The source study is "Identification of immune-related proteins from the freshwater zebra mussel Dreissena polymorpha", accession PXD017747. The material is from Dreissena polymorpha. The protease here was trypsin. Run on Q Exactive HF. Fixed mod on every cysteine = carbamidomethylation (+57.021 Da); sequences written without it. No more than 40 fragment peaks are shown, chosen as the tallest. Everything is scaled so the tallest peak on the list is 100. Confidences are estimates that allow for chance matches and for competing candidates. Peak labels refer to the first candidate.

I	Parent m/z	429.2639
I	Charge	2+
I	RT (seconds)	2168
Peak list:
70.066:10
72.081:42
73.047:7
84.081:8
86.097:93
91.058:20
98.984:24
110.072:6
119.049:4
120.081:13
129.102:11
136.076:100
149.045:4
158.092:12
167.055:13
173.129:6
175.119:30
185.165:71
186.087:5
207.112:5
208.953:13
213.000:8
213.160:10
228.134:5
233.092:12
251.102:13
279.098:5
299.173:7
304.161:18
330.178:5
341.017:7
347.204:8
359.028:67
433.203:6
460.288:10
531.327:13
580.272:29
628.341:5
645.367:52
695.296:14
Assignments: 175.119 -> y1 +R; 347.204 -> y3 +TA; 460.288 -> y4 +L; 531.327 -> y5 +A; 645.367 -> y6 +N; 213.160 -> b2 +VI; 158.092 -> y1-NH3; 330.178 -> y3-NH3; 628.341 -> y6-NH3; 185.165 -> a2; 186.087 -> int(NA); 228.134 -> int(IN); 299.173 -> int(INA); 72.081 -> imm V; 86.097 -> imm L/I
Match: VINALTAR
Confidence: 0.99
Chemical formula: C37H68N12O11 | Calculated mass: 856.5131 Da | Cleavages seen: 5 of 7 | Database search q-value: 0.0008 | Source protein: Uncharacterized protein (DPMN_037632, A0A9D4MDX9) | Position in protein: 94-101 | Protein's organism: Dreissena polymorpha | Order not shown by the fragments: V1-I2, T6-A7